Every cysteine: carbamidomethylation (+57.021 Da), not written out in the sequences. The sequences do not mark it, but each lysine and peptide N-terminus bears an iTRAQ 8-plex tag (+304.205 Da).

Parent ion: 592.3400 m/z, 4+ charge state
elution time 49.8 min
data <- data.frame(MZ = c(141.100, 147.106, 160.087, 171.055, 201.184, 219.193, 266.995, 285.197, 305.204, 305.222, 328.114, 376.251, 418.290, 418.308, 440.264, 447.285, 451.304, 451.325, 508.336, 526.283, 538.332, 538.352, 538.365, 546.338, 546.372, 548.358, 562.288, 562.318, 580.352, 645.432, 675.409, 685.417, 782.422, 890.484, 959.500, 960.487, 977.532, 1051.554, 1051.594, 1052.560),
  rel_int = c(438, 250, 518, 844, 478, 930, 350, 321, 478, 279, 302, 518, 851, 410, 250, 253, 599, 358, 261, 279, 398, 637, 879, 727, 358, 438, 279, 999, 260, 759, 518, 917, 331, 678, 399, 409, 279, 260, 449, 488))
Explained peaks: {"b1": 418.290, "b3": 645.432, "y7": 782.422, "y10(2+)": 526.283, "y10": 1051.554}
Sequence: IQVLEESLVPATTALGHQR (prob. 60%); alternatively other (prob. 40%)
Precursor neutral mass: 2365.331 Da

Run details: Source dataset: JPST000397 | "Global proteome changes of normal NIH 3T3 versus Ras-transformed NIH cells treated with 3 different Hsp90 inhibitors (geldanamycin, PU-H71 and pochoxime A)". Source organism: Mus musculus. Experimental condition: material: cultured fibroblast cells; time: 24 h treatment; medium: DMEM with 10% fetal bovine serum; mixed in run: normal NIH-3T3 and Ras-transformed NIH-3T3 cells treated with vehicle (DMSO), geldanamycin, PU-H71 or pochoxime A. Digestion enzyme: trypsin. Instrument | TripleTOF 5600.